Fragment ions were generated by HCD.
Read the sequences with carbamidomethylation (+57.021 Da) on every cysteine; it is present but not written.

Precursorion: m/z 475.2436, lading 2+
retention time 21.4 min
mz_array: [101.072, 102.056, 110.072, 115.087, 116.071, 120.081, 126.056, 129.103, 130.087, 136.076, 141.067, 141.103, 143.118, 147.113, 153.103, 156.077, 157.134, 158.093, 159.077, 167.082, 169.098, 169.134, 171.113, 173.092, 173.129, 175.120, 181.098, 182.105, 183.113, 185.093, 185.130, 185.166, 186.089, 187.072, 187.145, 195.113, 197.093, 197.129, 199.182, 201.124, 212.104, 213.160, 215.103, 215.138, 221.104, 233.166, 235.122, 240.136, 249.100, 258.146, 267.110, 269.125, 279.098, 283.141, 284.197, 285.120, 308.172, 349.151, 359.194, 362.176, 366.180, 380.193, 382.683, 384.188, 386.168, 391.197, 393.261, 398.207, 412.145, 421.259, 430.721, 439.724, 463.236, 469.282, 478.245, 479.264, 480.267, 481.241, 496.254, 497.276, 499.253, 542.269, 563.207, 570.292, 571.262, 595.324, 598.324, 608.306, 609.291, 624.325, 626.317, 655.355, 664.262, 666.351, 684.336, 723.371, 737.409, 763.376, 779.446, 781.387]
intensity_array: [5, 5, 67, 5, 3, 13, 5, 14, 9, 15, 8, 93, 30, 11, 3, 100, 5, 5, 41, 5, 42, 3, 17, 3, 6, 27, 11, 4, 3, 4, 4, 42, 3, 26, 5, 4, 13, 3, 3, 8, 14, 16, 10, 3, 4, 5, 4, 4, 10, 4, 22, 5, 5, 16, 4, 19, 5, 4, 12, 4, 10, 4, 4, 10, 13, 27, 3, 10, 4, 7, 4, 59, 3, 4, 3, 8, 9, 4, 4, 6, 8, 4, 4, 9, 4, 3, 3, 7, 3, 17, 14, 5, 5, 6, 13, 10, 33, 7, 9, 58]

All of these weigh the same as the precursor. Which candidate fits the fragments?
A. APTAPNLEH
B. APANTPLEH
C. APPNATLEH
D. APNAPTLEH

Chosen: C (APPNATLEH).

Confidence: confident, 99%
Peak labels:
- y1, 156.08
- y2, 285.12
- y3, 398.21
- y4, 499.25
- y5, 570.29
- y6, 684.34
- y7, 781.39
- y7(2+), 391.20
- y8(2+), 439.72
- b2, 169.10
- b4, 380.19
- y2-18, 267.11
- y4-18, 481.24
- y7-18, 763.38
- y7-17(2+), 382.68
- y8-18(2+), 430.72
- a2, 141.10
- int NA-28, 158.09
- int AT, 173.09
- int NA, 186.09
- int PP, 195.11
- int PN, 212.10
- int PNA, 283.14
- int PNAT, 384.19
- int PNATL, 497.28
- int PNATLE, 626.32
- Imm-E, 102.06
- Imm-H, 110.07